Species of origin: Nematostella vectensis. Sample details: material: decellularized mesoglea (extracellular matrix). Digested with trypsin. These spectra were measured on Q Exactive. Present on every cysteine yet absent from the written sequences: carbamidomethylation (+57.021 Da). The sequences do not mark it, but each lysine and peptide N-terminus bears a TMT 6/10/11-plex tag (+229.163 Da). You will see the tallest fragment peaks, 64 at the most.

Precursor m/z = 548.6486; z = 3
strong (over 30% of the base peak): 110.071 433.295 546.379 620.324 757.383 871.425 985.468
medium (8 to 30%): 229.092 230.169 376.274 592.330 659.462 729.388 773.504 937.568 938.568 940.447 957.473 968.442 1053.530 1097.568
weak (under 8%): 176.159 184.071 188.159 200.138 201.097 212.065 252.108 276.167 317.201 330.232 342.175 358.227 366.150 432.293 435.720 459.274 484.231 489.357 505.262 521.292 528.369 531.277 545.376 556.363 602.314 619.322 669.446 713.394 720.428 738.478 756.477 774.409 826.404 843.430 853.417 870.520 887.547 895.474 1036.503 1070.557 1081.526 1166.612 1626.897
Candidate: SMTAHNNLLGK (confidence 99%)
Modifications: only the fixed ones
Formula: C65[13C]8H124N18[15N]2O20S
Precursor error: +0.6 ppm
Matched intensity: 81%
Backbone bonds with an ion: 8 of 10
Protein's organism: Nematostella vectensis
Observed mass: 1642.924 Da
What each peak is:
y1	376.27
y2	433.30
y3	546.38
y4	659.46
y4^2	330.23
y5	773.50
y6	887.55
b1	317.20
b4	620.32
b5	757.38
b6	871.43
b7	985.47
y3-18	528.37
y5-17	756.48
y6-17	870.52
b3-18	531.28
b4-18	602.31
b6-18	853.42
b7-17	968.44
b7-18^2	484.23
b8-17	1081.53
a3	521.29
a4	592.33
a5	729.39
a6	843.43
a7	957.47
internal-NN-28	201.10
internal-NN	229.09
internal-HN	252.11
internal-NNL	342.18
internal-HNN	366.15
imm. H	110.07
tag ion	230.17